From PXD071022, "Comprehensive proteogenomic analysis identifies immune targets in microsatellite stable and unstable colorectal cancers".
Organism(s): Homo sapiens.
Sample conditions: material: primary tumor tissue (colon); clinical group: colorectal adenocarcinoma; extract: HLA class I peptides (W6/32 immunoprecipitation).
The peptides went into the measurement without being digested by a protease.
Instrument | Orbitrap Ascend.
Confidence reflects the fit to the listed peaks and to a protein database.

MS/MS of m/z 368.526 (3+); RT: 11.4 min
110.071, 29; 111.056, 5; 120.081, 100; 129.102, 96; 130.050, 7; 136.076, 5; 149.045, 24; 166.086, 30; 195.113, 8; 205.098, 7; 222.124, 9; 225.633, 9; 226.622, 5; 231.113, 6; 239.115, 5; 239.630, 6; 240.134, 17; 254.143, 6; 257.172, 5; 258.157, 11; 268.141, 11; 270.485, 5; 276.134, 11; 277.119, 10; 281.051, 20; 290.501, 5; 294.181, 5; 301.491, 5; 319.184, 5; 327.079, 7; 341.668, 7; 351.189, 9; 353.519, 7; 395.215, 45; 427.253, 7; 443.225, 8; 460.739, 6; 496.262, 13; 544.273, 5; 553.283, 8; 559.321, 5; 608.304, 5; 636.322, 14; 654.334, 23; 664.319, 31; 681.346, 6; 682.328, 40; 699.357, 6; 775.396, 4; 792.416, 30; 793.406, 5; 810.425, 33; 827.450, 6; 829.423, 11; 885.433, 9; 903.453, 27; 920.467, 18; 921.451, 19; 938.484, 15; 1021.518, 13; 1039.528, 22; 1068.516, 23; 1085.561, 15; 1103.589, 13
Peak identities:
120.081 → imm. F
395.215 → b(3)
682.328 → b(6)
810.425 → b(7)
664.319 → b(6)-H2O
166.086 → y(1)
792.416 → b(7)-H2O
110.071 → imm. H
654.334 → a(6)
921.451 → b(8)-NH3
920.467 → b(8)-H2O
938.484 → b(8)
496.262 → b(4)
268.141 → b(5)-H2O 2+
276.134 → y(2)-H2O
258.157 → b(2)
277.119 → y(2)-NH3
553.283 → b(5)
443.225 → int(GEKQ)
341.668 → b(6) 2+
239.630 → b(4)-H2O 2+
460.739 → b(8)-H2O 2+
239.115 → int(TH)
608.304 → y(5)
793.406 → b(7)-NH3
Candidates:
  RTHTGEKQF [0.99]
Theoretical neutral mass: 1102.5520 Da; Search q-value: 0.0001; Source protein: Krueppel-like factor 9 (KLF9, Q13886); Position in protein: 195-203; Organism: Homo sapiens